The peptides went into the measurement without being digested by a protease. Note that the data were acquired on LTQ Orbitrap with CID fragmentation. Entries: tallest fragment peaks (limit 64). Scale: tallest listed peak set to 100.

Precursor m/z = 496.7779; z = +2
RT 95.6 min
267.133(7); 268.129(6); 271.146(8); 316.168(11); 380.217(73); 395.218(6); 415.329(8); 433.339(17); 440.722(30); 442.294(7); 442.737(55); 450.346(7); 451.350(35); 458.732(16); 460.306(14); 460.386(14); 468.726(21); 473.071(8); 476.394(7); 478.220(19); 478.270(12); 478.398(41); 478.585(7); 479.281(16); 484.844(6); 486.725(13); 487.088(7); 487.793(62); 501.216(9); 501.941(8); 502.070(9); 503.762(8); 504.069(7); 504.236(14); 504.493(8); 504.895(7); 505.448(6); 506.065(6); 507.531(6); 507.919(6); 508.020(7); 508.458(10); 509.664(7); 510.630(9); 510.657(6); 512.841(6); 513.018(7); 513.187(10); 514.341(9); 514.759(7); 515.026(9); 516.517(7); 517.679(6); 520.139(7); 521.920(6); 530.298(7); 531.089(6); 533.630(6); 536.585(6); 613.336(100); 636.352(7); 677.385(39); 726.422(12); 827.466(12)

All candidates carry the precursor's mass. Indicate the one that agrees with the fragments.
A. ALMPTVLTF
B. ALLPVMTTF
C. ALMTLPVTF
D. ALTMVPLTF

A fits best. Matched fragment ions of the b and y series: 8 for A, 3 for B, 6 for C and 5 for D.

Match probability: 99%
Fragment matches:
267.133: y2+
380.217: y3+
479.281: y4+
677.385: y6+
316.168: b3+
613.336: b6+
726.422: b7+
827.466: b8+